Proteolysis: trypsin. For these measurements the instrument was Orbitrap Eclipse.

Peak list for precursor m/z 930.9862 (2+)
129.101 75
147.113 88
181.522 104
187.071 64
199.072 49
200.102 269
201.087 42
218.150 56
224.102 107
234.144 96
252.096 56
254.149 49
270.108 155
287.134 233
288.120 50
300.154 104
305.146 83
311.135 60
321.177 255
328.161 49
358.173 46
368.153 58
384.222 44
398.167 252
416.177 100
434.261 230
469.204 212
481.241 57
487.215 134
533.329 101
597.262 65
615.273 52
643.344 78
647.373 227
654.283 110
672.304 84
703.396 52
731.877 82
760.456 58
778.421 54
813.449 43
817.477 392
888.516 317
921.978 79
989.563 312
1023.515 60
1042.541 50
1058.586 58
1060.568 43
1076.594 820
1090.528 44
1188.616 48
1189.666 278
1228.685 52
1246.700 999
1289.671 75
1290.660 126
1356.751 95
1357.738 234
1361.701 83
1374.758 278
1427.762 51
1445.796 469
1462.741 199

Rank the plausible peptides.
  ESAQAQGLSTAGLNVLSSK 99%

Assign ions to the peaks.
147.113 (y1); 234.144 (y2); 321.177 (y3); 434.261 (y4); 533.329 (y5); 647.373 (y6); 760.456 (y7); 817.477 (y8); 888.516 (y9); 989.563 (y10); 1076.594 (y11); 1246.700 (y13); 1374.758 (y14); 1445.796 (y15); 288.120 (b3); 416.177 (b4); 487.215 (b5); 615.273 (b6); 129.101 (y1-H2O); 1058.586 (y11-H2O); 1228.685 (y13-H2O); 1356.751 (y14-H2O); 1357.738 (y14-NH3); 778.421 (y16-H2O^2+); 199.072 (b2-H2O); 270.108 (b3-H2O); 398.167 (b4-H2O); 469.204 (b5-H2O); 597.262 (b6-H2O); 654.283 (b7-H2O); 921.978 (p-H2O^2+); 200.102 (internal AQ); 287.134 (internal SAQ); 328.161 (internal QAQ); 358.173 (internal SAQA); 384.222 (internal GLNV)